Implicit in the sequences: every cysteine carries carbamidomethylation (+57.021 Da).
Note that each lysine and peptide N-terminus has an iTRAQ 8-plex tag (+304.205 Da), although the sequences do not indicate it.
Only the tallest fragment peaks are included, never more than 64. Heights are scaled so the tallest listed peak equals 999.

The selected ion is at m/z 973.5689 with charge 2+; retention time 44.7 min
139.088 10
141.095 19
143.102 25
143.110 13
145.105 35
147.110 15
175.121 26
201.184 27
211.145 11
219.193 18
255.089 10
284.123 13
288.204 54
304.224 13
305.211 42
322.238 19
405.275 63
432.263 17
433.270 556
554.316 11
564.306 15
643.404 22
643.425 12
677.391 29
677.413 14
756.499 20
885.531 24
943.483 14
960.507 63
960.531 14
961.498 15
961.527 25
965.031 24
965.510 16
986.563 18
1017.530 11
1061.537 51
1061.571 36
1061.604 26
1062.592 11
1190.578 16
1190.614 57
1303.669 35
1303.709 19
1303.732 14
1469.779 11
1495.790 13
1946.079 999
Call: QPLLETPGEIFELR - near certain
Modifications: only the fixed ones
Calculated monoisotopic mass: 1945.0827 Da
Bond coverage: 9 of 13
From protein: Cupin type-2 domain-containing protein (Ahy_B01g053506, A0A445ARW1)
Protein positions: 190-203
Species: Arachis hypogaea
Neutral mass: 1945.123 Da
Residues the ladder does not order: P2-L3, P7-E9, F11-E12
Fragment matches:
- y(1), 175.121
- internal-PL, 211.145
- internal-PGE, 284.123
- y(2), 288.204
- whole tag, 305.211
- a(1), 405.275
- b(1), 433.270
- internal-PLLET, 554.316
- y(4), 564.306
- b(3), 643.404
- y(5), 677.391
- b(4), 756.499
- b(5), 885.531
- y(8)-NH3, 943.483
- y(8), 960.507
- precursor-NH3++, 965.031
- b(6), 986.563
- y(9), 1061.571
- y(10), 1190.614
- y(11), 1303.709
- y(13)-H2O, 1495.790
- precursor, 1946.079

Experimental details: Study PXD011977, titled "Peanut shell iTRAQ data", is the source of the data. Origin (species): Arachis hypogaea. The proteins were cleaved with trypsin. Which instrument? TripleTOF 5600.